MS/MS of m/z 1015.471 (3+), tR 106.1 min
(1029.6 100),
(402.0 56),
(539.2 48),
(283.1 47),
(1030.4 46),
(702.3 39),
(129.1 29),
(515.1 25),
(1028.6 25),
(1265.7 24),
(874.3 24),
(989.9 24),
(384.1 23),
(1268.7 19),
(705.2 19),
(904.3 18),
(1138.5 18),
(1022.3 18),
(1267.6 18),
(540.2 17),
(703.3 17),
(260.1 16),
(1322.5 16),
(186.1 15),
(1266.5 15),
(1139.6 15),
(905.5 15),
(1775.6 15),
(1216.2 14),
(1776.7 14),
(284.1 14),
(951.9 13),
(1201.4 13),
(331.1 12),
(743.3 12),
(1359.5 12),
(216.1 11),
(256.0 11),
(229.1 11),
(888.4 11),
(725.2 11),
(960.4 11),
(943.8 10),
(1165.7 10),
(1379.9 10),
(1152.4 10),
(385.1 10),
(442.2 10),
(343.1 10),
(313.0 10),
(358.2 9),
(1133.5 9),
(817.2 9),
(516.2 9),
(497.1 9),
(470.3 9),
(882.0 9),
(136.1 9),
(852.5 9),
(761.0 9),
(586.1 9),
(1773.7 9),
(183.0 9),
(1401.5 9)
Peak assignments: y4 (442.2), y5 +P (539.2), y6 +Y (702.3), y7 +D (817.2), y8 +S (904.3), y10 +TF (1152.4), y15 (1775.6), y15^2+ (888.4), y18^2+ +PGK (1029.6), y21^2+ +EMI (1216.2), y22^2+ +V (1265.7), y23^2+ +I (1322.5), b3 +SGD (260.1), b4 +A (331.1), b5 +A (402.0), b6 +I (515.1), b8 +VE (743.3), b9 +M (874.3), b4-H2O (313.0), b5-H2O (384.1), b6-H2O (497.1), b8-H2O (725.2), imm Y (136.1), b6 isotope (516.2), y5 isotope (540.2), y6 isotope (703.3), y15 isotope (1776.7)
Assignment: SGDAAIVEMIPGKPM[Oxidation]C[Trioxidation]VETFSDYPPLGR
Conf.: 0.85
Other possibilities: none
PTMs: oxidation on M15 and trioxidation on C16
Explained intensity: 51%
Measured neutral mass: 3043.391 Da

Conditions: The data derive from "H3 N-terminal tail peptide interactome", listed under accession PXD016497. The material is from Xenopus laevis. Sample conditions: material: egg extract; extract: biotinylated H3.3 N-terminal tail peptide pull-down, streptavidin beads. Protease used: trypsin. These are HCD spectra acquired on Orbitrap Fusion. Fragments were measured at unit resolution, so match them within 0.5 m/z.